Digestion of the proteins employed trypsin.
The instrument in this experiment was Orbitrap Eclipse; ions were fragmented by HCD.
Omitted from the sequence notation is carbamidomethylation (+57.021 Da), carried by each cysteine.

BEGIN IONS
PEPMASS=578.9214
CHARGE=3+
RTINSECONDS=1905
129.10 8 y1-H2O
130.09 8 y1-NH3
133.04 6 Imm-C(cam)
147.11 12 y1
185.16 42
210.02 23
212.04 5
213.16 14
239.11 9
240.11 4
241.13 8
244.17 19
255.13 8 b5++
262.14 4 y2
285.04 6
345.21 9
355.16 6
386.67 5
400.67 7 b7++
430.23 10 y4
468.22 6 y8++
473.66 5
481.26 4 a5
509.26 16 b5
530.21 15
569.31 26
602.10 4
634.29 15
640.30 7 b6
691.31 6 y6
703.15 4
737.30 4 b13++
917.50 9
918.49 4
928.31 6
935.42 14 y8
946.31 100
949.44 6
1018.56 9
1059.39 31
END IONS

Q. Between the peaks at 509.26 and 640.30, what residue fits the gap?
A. The separation is 131.04, consistent with methionine (M) at residue mass 131.04.

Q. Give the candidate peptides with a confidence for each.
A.
#1 GRTGHMCPFTCPADK	high, 99%

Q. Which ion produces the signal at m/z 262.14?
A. That peak, m/z 262.14, is y2: the last 2 residues (DK), charge 1+.

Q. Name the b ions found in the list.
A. b5, b6, b7 and b13.

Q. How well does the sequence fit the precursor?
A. The m/z should be 578.9218 in theory, so the error is -0.7 ppm.

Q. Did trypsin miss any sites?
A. missed=1; after R2.